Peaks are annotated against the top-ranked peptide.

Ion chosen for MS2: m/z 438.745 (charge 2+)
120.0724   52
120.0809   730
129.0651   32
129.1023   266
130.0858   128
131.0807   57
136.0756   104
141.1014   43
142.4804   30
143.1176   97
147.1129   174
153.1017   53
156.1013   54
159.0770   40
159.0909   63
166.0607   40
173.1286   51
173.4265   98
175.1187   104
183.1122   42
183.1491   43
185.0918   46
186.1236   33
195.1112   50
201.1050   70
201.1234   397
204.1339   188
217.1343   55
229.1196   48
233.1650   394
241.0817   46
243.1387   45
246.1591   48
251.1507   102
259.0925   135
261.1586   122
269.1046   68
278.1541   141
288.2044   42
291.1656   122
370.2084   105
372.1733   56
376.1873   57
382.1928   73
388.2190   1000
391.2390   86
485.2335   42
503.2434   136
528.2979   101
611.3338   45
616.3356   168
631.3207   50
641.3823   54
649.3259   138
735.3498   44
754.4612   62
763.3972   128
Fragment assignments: y1 147.1129 | y2 204.1339 | y3 291.1656 | y4 388.2190 | y5 503.2434 | y6 616.3356 | y7 763.3972 | b2 261.1586 | y1-H2O 129.1023 | y1-NH3 130.0858 | y2-H2O 186.1236 | y4-H2O 370.2084 | y5-H2O 485.2335 | a2 233.1650 | PS internal 185.0918 | LD-CO internal 201.1234 | LD internal 229.1196 | FLD internal 376.1873 | immonium F 120.0809
Peptide candidates: {"LFLDPSGK": 0.99}
Mods: none; Formula: C41H65N9O12; Calculated mass: 875.4753 Da; Matched intensity: 63%; Protein: Thioredoxin domain-containing protein 12 (TXNDC12, O95881); Observed mass: 875.475 Da; Termini: one end was not made by the enzyme; Residues the ladder does not order: none

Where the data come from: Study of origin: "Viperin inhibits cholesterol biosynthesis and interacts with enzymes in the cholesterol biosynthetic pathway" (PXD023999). Source organism: Homo sapiens. Recorded for this sample: strain: HEK293T; material: cells; genotype: 3x-FLAG-viperin overexpression; treatment: anti-FLAG pull-down; extract: anti-FLAG immunoprecipitation. Proteolysis: trypsin. These are HCD spectra acquired on Orbitrap Fusion.